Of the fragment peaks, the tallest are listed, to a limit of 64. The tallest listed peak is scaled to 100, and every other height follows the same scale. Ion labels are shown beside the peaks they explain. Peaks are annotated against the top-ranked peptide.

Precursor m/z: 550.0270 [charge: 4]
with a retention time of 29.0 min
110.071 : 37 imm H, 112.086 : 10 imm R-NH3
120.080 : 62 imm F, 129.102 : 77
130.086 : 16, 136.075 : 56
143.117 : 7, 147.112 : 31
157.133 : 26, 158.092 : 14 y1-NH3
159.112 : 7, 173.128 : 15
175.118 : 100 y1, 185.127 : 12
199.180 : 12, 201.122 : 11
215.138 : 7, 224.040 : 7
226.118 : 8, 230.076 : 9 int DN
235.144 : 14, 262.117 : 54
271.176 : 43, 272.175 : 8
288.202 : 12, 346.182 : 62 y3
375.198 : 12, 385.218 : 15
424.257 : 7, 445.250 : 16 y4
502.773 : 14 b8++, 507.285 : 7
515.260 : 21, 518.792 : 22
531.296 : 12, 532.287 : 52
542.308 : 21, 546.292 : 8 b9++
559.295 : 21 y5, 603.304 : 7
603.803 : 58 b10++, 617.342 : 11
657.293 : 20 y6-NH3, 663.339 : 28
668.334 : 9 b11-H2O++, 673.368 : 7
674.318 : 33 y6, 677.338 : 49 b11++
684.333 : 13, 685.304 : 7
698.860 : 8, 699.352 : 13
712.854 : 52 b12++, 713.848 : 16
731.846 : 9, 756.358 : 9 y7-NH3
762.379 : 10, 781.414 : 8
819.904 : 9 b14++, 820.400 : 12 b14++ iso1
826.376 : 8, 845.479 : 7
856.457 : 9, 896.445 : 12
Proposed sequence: GKRPLWHESDFAVDNVGNR
Certainty: 0.99
Other contenders: none in contention
Formula: C96H145N31O29
Error: -1.6 ppm
Share of listed intensity explained: 44%
Backbone bonds with an ion: 10 of 18
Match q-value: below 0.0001
Source protein: G patch domain-containing protein 2 (GPATCH2, Q9NW75)
Precursor neutral mass: 2196.079 Da
Stretches of unproven order: G1-E8, G17-N18

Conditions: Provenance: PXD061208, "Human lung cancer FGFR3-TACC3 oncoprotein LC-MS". Biological source: Homo sapiens. The sample: strain: A549; material: cell lysate immunoprecipitate; genotype: FGFR3 overexpression; extract: anti-FLAG immunoprecipitation. Digestion protease: trypsin. Precursors were fragmented using HCD; instrument: Orbitrap Exploris 480.